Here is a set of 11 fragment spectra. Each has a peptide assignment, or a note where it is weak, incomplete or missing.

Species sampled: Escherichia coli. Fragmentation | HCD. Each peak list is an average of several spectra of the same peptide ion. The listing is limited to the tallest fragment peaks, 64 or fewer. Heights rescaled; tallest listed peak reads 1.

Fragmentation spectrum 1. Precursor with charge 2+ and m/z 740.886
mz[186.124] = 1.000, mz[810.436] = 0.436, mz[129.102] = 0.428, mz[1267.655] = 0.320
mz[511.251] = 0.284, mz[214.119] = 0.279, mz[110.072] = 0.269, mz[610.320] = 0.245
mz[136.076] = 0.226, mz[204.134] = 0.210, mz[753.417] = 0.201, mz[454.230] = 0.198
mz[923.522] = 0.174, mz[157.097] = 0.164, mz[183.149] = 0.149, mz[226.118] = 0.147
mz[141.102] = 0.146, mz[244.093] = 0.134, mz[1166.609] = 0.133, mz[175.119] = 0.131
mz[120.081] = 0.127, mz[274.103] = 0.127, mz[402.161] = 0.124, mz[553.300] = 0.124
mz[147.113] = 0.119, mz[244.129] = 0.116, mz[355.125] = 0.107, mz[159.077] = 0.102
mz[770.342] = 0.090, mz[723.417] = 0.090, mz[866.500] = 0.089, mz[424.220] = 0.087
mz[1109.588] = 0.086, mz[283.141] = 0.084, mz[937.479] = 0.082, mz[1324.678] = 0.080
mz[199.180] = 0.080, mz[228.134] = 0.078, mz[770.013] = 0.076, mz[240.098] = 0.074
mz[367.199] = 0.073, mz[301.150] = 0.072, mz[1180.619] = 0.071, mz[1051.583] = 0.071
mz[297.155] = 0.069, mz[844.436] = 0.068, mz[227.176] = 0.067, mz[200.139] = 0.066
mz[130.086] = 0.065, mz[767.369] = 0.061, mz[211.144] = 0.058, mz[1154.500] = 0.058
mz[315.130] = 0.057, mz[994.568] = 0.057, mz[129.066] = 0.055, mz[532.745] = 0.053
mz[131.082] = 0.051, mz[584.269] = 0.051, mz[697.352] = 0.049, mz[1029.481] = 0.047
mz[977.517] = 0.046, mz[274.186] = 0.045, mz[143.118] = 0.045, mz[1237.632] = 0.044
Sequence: GVSADQISIVS[+57.0215]YGK [firm]
Calculated mass: 1479.7569 Da; Bonds covered: 11 of 13
Annotated peaks: 129.102 is a2, 130.086 is y1-17, 136.076 is imm(Y), 147.113 is y1, 157.097 is b2, 186.124 is y2-18, 204.134 is y2, 226.118 is b3-18, 244.129 is b3, 274.103 is int SAD, 297.155 is b4-18, 315.130 is int ADQ, 367.199 is y3, 402.161 is int SADQ, 511.251 is y4, 610.320 is y5, 810.436 is y7, 923.522 is y8, 1051.583 is y9, 1166.609 is y10, 1237.632 is y11, 1324.678 is y12

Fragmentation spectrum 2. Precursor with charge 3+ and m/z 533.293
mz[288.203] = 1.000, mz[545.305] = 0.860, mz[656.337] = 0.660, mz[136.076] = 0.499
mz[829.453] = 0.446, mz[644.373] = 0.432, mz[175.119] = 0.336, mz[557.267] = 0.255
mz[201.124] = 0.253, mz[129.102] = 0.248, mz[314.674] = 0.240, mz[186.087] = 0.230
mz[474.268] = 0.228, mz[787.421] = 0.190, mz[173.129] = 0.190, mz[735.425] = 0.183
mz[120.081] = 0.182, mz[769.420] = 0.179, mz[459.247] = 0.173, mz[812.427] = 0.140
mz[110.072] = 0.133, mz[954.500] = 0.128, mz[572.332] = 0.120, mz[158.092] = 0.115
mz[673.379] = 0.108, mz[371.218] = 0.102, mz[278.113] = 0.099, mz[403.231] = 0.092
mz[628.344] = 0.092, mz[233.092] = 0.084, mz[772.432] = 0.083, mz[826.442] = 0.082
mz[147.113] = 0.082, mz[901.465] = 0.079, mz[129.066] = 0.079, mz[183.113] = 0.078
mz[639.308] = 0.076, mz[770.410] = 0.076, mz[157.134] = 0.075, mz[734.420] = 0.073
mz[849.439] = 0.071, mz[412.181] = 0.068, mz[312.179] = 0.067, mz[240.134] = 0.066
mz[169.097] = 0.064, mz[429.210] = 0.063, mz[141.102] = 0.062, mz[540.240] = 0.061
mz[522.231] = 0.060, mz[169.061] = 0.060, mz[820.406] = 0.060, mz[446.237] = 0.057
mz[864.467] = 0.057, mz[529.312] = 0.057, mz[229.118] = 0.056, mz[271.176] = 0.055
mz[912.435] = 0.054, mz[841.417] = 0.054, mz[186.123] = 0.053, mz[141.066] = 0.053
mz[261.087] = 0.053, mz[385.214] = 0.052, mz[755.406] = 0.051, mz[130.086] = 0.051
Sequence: [+57.0215]-GADKQVIGQVAADLR [fair] / GADK[+57.0215]QVIGQVAADLR [speculative] / GAD[+57.0215]KQVIGQVAADLR [speculative]
The doubt is over which residue is modified.
Annotated peaks under the best match: 158.092 is a2, 175.119 is y1, 186.087 is b2, 201.124 is int DL-28, 229.118 is int DL, 271.176 is y2-17, 288.203 is y2, 385.214 is b7^2, 403.231 is y3, 412.181 is b4-17, 429.210 is b4, 474.268 is y4, 540.240 is b5-17, 545.305 is y5, 557.267 is b5, 628.344 is a6, 639.308 is b6-17, 644.373 is y6, 656.337 is b6, 755.406 is y7-17, 769.420 is b7, 770.410 is b7 M+1, 772.432 is y7, 812.427 is y8-17, 826.442 is b8, 829.453 is y8, 954.500 is b9

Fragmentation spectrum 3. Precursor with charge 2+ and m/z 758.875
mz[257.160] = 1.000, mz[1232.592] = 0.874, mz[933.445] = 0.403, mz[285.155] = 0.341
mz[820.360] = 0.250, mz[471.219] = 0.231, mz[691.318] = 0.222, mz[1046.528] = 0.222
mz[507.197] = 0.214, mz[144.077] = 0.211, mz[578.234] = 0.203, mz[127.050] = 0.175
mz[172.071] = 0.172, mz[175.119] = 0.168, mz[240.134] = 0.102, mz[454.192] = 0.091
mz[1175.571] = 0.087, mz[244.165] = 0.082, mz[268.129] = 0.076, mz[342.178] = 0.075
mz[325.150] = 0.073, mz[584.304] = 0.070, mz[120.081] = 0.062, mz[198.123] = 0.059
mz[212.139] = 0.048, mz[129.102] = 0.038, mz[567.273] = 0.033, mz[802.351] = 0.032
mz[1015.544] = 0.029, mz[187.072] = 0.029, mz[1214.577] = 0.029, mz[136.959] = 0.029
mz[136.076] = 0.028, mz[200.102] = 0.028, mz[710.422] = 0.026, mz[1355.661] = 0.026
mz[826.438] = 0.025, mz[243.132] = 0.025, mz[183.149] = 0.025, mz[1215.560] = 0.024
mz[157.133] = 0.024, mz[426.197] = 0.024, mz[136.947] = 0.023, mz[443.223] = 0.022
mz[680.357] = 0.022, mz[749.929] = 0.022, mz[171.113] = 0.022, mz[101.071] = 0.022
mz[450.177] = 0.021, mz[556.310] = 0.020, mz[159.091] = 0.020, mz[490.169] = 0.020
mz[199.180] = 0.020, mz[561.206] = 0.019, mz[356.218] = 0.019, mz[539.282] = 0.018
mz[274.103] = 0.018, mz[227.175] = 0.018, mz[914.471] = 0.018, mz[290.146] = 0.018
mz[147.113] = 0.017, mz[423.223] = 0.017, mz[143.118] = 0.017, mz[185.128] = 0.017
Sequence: [+57.0215]-NIGEILELAGCD[+57.0215]R [firm]
Calculated mass: 1515.7351 Da; Bonds covered: 11 of 12
Annotated peaks: 143.118 is int IG-28, 144.077 is a1, 157.133 is int LA-28, 171.113 is int IG, 172.071 is b1, 175.119 is y1, 185.128 is int LA, 187.072 is int GE, 199.180 is int IL-28, 227.175 is int IL, 243.132 is int EI, 257.160 is a2, 268.129 is b2-17, 285.155 is b2, 325.150 is b3-17, 342.178 is b3, 356.218 is int EIL, 443.223 is a4, 450.177 is y3, 454.192 is b4-17, 471.219 is b4, 490.169 is y4-17, 507.197 is y4, 556.310 is a5, 561.206 is y5-17, 567.273 is b5-17, 578.234 is y5, 584.304 is b5, 680.357 is b6-17, 691.318 is y6, 802.351 is y7-18, 820.360 is y7, 933.445 is y8, 1046.528 is y9, 1175.571 is y10, 1214.577 is y11-18, 1215.560 is y11-17, 1232.592 is y11

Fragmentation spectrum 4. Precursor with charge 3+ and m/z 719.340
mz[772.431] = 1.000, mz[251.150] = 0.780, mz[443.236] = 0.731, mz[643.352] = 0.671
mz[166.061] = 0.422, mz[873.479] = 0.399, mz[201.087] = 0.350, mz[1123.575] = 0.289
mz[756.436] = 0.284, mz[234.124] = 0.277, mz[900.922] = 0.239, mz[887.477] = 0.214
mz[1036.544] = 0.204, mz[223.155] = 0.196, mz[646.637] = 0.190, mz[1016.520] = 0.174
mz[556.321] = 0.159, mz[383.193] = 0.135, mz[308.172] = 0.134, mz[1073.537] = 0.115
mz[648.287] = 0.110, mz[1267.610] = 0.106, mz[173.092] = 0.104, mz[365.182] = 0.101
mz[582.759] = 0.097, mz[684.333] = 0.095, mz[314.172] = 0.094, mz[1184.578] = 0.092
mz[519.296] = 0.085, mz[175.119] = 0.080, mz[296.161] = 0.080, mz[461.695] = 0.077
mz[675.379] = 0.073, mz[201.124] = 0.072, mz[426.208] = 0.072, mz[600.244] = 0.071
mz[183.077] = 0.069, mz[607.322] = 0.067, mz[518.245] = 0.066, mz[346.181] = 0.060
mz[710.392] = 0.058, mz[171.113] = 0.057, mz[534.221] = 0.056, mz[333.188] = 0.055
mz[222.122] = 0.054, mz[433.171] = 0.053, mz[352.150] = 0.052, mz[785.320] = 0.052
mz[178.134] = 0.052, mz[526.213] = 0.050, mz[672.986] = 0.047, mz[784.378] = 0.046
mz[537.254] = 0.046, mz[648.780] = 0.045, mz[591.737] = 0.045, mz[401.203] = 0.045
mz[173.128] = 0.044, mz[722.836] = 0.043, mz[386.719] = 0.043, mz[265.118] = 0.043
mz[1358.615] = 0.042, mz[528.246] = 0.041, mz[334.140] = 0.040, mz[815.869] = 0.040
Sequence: IHGLAD[+57.0215]CM[+57.0215]QGEMISLPGNR [tentative] / [+57.0215]-IHGLADCM[+57.0215]QGEMISLPGNR [speculative] / IH[+57.0215]GLADCM[+57.0215]QGEMISLPGNR [speculative] / IHGLADCM[+57.0215]QGE[+57.0215]MISLPGNR [speculative]
The doubt is over which residue is modified.
Annotated peaks under the best match: 175.119 is y1, 222.122 is y4^2, 223.155 is a2, 251.150 is b2, 308.172 is b3, 346.181 is y3, 426.208 is y4-17, 443.236 is y4, 556.321 is y5, 643.352 is y6, 756.436 is y7, 887.477 is y8, 1016.520 is y9, 1073.537 is y10, 1184.578 is y11-17

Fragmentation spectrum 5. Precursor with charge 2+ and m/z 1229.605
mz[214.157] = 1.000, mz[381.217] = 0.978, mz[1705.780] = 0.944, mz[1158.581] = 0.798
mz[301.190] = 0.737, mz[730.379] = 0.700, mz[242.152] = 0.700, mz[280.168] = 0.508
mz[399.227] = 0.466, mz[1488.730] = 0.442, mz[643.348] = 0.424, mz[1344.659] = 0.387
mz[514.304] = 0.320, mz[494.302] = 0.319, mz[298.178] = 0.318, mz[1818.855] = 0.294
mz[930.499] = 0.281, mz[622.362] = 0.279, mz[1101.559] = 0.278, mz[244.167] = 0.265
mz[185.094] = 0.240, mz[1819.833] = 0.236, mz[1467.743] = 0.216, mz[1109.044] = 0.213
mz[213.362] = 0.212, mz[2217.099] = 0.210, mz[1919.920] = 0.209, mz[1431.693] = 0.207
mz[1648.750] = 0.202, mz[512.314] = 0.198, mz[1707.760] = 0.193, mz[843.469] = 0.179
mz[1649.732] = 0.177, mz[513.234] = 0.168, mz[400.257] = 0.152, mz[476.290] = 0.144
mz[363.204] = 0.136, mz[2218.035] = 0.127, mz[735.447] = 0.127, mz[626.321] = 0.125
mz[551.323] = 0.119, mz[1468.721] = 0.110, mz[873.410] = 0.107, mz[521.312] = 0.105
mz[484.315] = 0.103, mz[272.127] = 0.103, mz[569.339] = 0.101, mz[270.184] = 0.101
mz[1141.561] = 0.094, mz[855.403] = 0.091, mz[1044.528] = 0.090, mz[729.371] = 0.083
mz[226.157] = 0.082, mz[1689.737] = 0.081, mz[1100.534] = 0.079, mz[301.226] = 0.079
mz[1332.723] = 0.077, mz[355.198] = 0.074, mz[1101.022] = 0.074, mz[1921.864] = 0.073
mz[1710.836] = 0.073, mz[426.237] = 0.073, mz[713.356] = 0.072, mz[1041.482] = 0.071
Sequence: [+57.0215]-LAPSLTLGC[+57.0215]GSWGGNSISENVGPK [firm]
Calculated mass: 2457.1958 Da; Bonds covered: 20 of 23
Annotated peaks: 185.094 is int PS, 214.157 is a2, 226.157 is y2-18, 242.152 is b2, 244.167 is y2, 280.168 is int PSL-18, 298.178 is int PSL, 301.190 is y3, 399.227 is int PSLT, 400.257 is y4, 426.237 is b4, 512.314 is int PSLTL, 514.304 is y5, 521.312 is b5-18, 569.339 is int PSLTLG, 622.362 is b6-18, 626.321 is y6-17, 643.348 is y6, 713.356 is y7-17, 730.379 is y7, 735.447 is b7-18, 843.469 is y8, 930.499 is y9, 1044.528 is y10, 1100.534 is y22-17^2, 1101.022 is y22-17^2 M+1, 1101.559 is y11, 1109.044 is y22^2, 1141.561 is y12-17, 1158.581 is y12, 1344.659 is y13, 1431.693 is y14, 1488.730 is y15, 1648.750 is y16, 1649.732 is y16 M+1, 1705.780 is y17, 1710.836 is b17-18, 1818.855 is y18, 1819.833 is y18 M+1, 1919.920 is y19, 2217.099 is y22

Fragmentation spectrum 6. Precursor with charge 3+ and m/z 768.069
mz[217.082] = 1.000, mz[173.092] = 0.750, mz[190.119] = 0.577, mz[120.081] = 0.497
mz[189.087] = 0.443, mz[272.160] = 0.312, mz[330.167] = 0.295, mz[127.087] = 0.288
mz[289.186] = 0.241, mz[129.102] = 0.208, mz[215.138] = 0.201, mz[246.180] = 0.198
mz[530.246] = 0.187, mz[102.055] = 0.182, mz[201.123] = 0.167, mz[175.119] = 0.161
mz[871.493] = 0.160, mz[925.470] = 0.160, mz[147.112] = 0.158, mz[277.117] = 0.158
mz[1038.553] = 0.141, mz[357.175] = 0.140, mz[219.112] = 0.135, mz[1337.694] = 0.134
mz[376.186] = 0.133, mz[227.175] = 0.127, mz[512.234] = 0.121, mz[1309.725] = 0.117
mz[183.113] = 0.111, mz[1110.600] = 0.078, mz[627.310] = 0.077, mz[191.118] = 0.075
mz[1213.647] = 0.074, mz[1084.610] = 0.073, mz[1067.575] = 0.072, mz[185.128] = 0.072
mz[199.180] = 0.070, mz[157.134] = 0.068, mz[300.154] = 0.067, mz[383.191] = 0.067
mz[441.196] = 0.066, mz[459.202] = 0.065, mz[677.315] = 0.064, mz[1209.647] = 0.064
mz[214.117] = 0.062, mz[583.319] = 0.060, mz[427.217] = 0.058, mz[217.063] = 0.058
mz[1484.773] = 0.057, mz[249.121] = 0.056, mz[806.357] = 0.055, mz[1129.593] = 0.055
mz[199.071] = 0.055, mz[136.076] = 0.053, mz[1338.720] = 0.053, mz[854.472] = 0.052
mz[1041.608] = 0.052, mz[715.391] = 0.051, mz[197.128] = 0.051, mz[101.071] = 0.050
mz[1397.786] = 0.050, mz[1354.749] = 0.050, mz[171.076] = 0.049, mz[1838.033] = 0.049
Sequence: SELEAFEVALENVRPTVEVK[+43.0058] [firm]
Calculated mass: 2301.1852 Da; Bonds covered: 13 of 19
Annotated peaks: 102.055 is imm(E), 120.081 is imm(F), 157.134 is int AL-28, 173.092 is y1-17, 183.113 is int TV-18, 185.128 is int AL, 189.087 is a2, 190.119 is y1, 191.118 is int AF-28, 199.071 is b2-18, 201.123 is int TV, 214.117 is int NV, 217.082 is b2, 219.112 is int AF, 249.121 is int FE-28, 272.160 is y2-17, 277.117 is int FE, 289.186 is y2, 300.154 is int EVA, 330.167 is b3, 357.175 is int LEN, 376.186 is int FEV, 427.217 is int PTVE, 441.196 is b4-18, 459.202 is b4, 512.234 is b5-18, 530.246 is b5, 677.315 is b6, 715.391 is y6, 806.357 is b7, 854.472 is y7-17, 871.493 is y7, 1067.575 is y9-17, 1084.610 is y9, 1213.647 is y10, 1309.725 is y11-17, 1397.786 is y12

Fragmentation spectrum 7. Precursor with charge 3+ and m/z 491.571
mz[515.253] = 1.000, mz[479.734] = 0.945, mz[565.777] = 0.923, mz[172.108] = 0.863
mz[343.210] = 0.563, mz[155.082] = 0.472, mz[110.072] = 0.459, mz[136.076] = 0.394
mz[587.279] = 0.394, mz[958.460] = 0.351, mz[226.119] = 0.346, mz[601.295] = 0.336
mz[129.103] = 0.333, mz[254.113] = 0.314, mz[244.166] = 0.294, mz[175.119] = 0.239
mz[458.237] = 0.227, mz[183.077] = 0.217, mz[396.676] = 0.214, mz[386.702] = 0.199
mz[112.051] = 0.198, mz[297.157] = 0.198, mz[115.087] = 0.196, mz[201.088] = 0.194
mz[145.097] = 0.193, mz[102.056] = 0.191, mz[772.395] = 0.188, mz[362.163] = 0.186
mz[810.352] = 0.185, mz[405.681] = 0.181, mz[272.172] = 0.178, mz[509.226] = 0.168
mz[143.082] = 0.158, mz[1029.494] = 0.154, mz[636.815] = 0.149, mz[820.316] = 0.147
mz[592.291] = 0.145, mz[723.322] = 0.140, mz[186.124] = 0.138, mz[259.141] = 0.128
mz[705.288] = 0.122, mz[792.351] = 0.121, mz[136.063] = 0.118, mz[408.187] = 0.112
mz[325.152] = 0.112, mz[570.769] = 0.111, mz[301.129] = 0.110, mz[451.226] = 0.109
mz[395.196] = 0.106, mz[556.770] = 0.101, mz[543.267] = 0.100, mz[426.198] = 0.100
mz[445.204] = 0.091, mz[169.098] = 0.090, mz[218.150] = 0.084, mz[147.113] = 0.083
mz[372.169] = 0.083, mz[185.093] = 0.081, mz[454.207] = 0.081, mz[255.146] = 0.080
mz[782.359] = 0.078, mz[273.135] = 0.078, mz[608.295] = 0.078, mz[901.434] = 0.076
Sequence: EAAATAGEK[+57.0215]EDAPR [good]
Calculated mass: 1471.6903 Da; Bonds covered: 12 of 13
Annotated peaks: 102.056 is a1, 115.087 is int AA-28, 143.082 is int AA, 169.098 is int AP, 172.108 is y3^2, 175.119 is y1, 183.077 is b2-18, 201.088 is b2, 254.113 is b3-18, 255.146 is y2-17, 272.172 is y2, 325.152 is b4-18, 343.210 is y3, 386.702 is y6^2, 426.198 is b5-18, 451.226 is y7^2, 458.237 is y4, 479.734 is y8^2, 556.770 is y10-18^2, 565.777 is y10^2, 587.279 is y5, 592.291 is y11-18^2, 601.295 is y11^2, 636.815 is y12^2, 772.395 is y6, 901.434 is y7, 958.460 is y8, 1029.494 is y9

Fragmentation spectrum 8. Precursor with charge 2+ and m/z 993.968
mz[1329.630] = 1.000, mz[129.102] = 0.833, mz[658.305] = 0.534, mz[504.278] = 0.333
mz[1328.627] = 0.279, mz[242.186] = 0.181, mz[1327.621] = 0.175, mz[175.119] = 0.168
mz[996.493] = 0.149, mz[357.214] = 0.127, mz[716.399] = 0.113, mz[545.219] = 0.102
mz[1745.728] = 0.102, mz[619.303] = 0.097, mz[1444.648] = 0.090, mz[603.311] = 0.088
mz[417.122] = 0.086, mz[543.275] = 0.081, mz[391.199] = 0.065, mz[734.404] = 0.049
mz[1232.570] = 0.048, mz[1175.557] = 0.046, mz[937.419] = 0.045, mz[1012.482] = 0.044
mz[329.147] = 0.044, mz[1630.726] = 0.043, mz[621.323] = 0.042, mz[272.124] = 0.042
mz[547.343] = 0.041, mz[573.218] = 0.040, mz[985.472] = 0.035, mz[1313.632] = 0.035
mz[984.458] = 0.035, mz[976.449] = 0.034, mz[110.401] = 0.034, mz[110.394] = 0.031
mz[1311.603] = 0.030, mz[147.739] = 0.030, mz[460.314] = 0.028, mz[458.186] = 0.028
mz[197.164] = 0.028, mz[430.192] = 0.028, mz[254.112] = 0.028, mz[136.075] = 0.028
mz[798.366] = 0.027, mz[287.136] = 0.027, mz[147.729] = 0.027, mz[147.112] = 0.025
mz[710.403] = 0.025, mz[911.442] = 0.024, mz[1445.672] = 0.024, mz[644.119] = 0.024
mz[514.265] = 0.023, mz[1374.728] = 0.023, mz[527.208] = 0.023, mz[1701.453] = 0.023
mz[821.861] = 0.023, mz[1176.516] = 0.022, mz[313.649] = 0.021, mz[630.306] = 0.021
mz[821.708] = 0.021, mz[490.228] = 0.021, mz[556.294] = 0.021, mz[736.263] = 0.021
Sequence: LKDGEDPGYTLY[+15.9949]DLSER [firm]
Calculated mass: 1985.9218 Da; Bonds covered: 14 of 16
Annotated peaks: 136.075 is imm(Y), 175.119 is y1, 242.186 is b2, 287.136 is y2-17, 357.214 is b3, 391.199 is y3, 417.122 is int DGED, 430.192 is int KDGE, 504.278 is y4, 543.275 is b5, 619.303 is y5, 630.306 is a6, 658.305 is b6, 798.366 is y6, 911.442 is y7, 937.419 is y16^2, 985.472 is precursor-17^2, 1012.482 is y8, 1175.557 is y9, 1232.570 is y10, 1311.603 is y11-18, 1329.630 is y11, 1444.648 is y12, 1445.672 is y12 M+1, 1630.726 is y14, 1745.728 is y15

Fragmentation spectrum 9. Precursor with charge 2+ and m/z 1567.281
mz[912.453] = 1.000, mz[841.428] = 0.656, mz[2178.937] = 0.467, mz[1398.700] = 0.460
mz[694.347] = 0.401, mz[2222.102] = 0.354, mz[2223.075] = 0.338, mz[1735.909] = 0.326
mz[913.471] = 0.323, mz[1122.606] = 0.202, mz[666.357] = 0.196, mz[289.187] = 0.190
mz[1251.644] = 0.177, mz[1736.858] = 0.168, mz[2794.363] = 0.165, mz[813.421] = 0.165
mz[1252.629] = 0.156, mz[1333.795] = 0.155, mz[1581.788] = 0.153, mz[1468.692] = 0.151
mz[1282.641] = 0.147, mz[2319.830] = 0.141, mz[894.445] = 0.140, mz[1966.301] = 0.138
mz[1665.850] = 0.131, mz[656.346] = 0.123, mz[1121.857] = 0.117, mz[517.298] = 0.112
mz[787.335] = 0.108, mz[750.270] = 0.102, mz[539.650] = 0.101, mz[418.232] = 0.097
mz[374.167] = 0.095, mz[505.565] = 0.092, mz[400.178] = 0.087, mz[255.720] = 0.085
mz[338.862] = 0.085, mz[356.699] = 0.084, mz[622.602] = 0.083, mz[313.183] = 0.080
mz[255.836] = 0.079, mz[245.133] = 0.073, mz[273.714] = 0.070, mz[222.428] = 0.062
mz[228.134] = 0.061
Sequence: LDGASLHFAPLEFPAVADFECTTALVEAAK [good]
Calculated mass: 3132.5478 Da; Bonds covered: 13 of 29
Annotated peaks: 245.133 is int FP, 289.187 is y3, 374.167 is int EFP, 418.232 is y4, 517.298 is y5, 666.357 is a7, 694.347 is b7, 813.421 is a8, 841.428 is b8, 894.445 is b9-18, 912.453 is b9, 913.471 is b9 M+1, 1122.606 is b11, 1251.644 is b12, 1252.629 is b24^2, 1282.641 is y12, 1398.700 is b13, 1468.692 is y14, 1665.850 is b16, 1735.909 is y17, 1736.858 is b17, 2222.102 is y21, 2223.075 is y21 M+1

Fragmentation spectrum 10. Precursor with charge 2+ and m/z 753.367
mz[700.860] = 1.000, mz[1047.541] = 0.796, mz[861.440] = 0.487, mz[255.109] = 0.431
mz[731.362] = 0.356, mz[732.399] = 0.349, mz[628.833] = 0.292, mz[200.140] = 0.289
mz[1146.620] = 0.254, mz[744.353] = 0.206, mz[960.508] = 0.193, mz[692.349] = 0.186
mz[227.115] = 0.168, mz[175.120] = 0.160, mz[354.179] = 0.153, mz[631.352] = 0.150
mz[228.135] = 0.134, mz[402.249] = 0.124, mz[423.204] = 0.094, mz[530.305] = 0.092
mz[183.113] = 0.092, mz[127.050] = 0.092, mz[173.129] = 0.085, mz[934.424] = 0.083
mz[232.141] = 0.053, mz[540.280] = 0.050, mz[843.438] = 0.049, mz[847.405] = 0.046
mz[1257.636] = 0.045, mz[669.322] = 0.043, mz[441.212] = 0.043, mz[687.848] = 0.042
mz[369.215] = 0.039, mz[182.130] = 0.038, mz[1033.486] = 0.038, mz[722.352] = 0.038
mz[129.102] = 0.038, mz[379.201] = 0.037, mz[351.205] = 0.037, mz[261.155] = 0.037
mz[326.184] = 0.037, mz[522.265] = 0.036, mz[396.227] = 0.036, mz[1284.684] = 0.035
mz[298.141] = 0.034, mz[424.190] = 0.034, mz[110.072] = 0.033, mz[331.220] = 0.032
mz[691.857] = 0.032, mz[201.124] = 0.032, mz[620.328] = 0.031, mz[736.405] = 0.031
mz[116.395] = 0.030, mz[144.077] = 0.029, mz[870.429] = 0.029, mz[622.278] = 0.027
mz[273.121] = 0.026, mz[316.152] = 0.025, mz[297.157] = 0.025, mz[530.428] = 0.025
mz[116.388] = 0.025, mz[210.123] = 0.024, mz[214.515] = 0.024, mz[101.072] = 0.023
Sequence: [+100.0160]-MQVSVETTQGLGR [firm]
Calculated mass: 1504.7192 Da; Bonds covered: 10 of 12
Annotated peaks: 101.072 is imm(Q), 175.120 is y1, 200.140 is int QV-28, 228.135 is int QV, 232.141 is y2, 298.141 is int SVE-18, 316.152 is int SVE, 402.249 is y4, 530.305 is y5, 628.833 is y12-18^2, 631.352 is y6, 732.399 is y7, 744.353 is precursor-18^2, 843.438 is y8-18, 861.440 is y8, 960.508 is y9, 1047.541 is y10, 1146.620 is y11, 1257.636 is y12-17

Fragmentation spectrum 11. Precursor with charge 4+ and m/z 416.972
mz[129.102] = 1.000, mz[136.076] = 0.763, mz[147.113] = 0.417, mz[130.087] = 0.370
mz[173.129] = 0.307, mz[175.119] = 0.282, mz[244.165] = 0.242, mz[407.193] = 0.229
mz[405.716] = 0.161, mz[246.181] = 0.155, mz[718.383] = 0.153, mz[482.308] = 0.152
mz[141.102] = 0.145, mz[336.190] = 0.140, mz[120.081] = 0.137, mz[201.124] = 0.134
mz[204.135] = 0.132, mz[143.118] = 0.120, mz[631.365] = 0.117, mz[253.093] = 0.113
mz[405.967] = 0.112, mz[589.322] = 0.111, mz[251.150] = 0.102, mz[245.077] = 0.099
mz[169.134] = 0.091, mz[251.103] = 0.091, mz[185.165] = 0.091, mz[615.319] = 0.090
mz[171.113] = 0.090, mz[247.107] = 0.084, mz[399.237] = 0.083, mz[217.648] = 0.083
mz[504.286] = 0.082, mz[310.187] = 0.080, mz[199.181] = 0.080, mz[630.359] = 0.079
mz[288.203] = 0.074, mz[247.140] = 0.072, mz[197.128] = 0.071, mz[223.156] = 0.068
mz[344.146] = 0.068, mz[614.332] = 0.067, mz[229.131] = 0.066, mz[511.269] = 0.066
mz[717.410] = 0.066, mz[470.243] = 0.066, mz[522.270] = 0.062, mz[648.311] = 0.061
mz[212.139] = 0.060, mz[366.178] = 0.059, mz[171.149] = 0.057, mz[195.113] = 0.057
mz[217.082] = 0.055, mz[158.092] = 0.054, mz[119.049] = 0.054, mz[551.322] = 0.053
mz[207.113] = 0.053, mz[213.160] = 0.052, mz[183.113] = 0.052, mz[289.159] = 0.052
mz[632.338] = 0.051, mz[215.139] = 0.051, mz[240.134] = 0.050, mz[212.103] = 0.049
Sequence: [+57.0215]-AKLHDYYKDEVVK [fair] / AKLH[+57.0215]DYYKDEVVK [speculative] / AK[+57.0215]LHDYYKDEVVK [speculative]
The doubt is over which residue is modified.
Annotated peaks under the best match: 120.081 is b2-18^2, 129.102 is y1-18, 130.087 is y1-17, 136.076 is imm(Y), 147.113 is y1, 173.129 is y3^2, 240.134 is b2-17, 246.181 is y2, 344.146 is int DEV, 366.178 is int LHD, 407.193 is int YKD, 470.243 is y11^3, 522.270 is y8^2, 589.322 is y5, 648.311 is y10^2, 717.410 is y6